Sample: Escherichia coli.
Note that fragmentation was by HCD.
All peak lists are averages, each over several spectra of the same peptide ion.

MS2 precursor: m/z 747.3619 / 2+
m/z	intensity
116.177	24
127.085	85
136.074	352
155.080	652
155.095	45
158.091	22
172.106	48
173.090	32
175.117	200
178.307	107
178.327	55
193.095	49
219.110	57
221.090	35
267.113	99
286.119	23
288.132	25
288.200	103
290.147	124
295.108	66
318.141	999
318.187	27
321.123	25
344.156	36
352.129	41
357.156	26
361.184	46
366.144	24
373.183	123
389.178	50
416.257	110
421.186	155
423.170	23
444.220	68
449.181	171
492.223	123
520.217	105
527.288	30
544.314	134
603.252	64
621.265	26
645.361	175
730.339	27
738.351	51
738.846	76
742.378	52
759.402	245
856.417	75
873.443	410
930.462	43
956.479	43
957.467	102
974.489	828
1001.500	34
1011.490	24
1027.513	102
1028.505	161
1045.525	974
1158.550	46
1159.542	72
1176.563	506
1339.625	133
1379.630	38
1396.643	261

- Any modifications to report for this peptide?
  No, there is none to report.

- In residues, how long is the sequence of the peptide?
  A total of 13 residues.

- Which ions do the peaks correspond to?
  - 318.141: b3
- 1045.525: y9
- 974.489: y8
- 155.080: b2
- 1176.563: y10
- 873.443: y7
- 136.074: Imm-Y
- 1396.643: y12
- 759.402: y6
- 175.117: y1
- 645.361: y5
- 449.181: b4
- 1028.505: y9-NH3
- 421.186: a4
- 544.314: y4
- 1339.625: y11
- 290.147: a3
- 492.223: a5
- 416.257: y3
- 520.217: b5
- 288.200: y2
- 957.467: y8-NH3
- 1027.513: y9-H2O
- 267.113: int YM-CO
- 127.085: a2
- 738.846: p-NH3 2+
- 856.417: y7-NH3
- 1159.542: y10-NH3
- 295.108: int YM
- 603.252: b6-H2O
- 742.378: y6-NH3
- 738.351: p-H2O 2+
- 193.095: int GY-CO
- 1158.550: y10-H2O
- 956.479: y8-H2O
- 352.129: int GYM
- 1379.630: y12-NH3
- 344.156: int NTQ
- 221.090: int GY
- 173.090: int AT
- 527.288: y4-NH3
- 621.265: b6
- 366.144: int YMA
- 423.170: int GYMA
- 158.091: y1-NH3

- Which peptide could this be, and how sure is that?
  #1 PGYMATNNTQQLR (99%)

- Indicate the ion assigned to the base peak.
  m/z 318.141: b3, the first 3 residues (PGY), charge 1+.

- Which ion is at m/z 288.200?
  The ion y2 accounts for m/z 288.200: the last 2 residues (LR), charge 1+.